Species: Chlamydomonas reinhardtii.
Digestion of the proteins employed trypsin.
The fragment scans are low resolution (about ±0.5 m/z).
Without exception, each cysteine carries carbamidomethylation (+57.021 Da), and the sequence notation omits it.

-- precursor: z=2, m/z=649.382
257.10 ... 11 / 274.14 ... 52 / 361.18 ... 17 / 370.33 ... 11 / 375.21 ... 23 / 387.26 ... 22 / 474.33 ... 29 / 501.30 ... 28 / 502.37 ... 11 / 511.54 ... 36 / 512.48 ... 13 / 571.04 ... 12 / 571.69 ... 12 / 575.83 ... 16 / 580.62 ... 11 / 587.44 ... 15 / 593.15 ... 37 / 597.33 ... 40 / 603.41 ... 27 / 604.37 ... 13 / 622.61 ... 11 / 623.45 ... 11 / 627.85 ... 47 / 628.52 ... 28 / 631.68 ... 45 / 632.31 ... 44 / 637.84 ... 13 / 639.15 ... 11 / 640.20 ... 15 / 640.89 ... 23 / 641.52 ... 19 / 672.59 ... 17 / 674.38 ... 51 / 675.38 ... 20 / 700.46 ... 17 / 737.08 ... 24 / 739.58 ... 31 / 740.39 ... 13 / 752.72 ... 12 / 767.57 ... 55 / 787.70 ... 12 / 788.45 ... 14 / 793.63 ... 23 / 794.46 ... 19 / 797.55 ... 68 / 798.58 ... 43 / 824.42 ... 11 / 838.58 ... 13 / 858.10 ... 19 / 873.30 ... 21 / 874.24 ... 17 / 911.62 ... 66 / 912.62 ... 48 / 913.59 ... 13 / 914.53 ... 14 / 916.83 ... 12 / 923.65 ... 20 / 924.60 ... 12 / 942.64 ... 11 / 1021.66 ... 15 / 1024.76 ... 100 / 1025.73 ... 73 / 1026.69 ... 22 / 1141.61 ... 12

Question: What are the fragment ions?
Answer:
mz,ion
375.21,y(3)
474.33,y(4)
587.44,y(5)
700.46,y(6)
797.55,y(7)
911.62,y(8)
1024.76,y(9)
593.15,y(10) 2+
274.14,b(2)
387.26,b(3)
501.30,b(4)
824.42,b(7)
923.65,b(8)
1021.66,b(9)-NH3
502.37,b(4) M+1
798.58,y(7) M+1
912.62,y(8) M+1
924.60,b(8) M+1
1025.73,y(9) M+1

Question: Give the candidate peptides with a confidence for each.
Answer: ICINPILVDLK
Confidence: 0.99

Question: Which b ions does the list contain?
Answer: b2, b3, b4, b7 and b8.

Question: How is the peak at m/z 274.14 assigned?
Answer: m/z 274.14 is identified as b(2), representing the first 2 residues (IC), charge 1+.